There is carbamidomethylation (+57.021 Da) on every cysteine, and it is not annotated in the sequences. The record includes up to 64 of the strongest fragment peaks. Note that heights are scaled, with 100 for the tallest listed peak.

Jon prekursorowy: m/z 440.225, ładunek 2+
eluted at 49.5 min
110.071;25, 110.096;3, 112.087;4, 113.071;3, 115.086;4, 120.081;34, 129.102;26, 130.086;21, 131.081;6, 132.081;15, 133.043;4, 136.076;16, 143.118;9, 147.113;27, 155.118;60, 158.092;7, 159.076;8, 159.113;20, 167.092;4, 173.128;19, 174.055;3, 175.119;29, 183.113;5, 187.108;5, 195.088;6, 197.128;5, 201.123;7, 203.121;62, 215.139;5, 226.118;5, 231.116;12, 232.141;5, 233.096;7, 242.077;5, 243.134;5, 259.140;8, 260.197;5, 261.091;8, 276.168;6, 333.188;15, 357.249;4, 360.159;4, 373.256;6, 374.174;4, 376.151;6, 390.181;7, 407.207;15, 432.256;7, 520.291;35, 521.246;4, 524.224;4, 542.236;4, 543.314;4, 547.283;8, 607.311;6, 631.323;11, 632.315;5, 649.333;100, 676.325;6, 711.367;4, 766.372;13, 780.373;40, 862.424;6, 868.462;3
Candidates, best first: {"VMEIMTR": "99%"}
Modifications: none | Elemental formula: C36H66N10O11S2 | Calculated mass: 878.4354 Da | Explained intensity: 45% | Protein: Acetylornithine aminotransferase (argD, A0A857DKM6) | Measured neutral mass: 878.435 Da
Explained peaks: 112.087 = imm R-NH3, 158.092 = y1-NH3, 175.119 = y1, 203.121 = a2, 215.139 = int(EI-CO), 231.116 = b2, 233.096 = int(MT), 243.134 = int(EI), 259.140 = y2-NH3, 261.091 = int(ME), 276.168 = y2, 360.159 = b3, 374.174 = int(MEI), 390.181 = y3-NH3, 407.207 = y3, 520.291 = y4, 631.323 = y5-H2O, 649.333 = y5, 780.373 = y6

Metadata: Taxon: Dehalobacter restrictus. Proteolytic enzyme: trypsin. Precursors were fragmented using HCD; instrument: Orbitrap Exploris 480.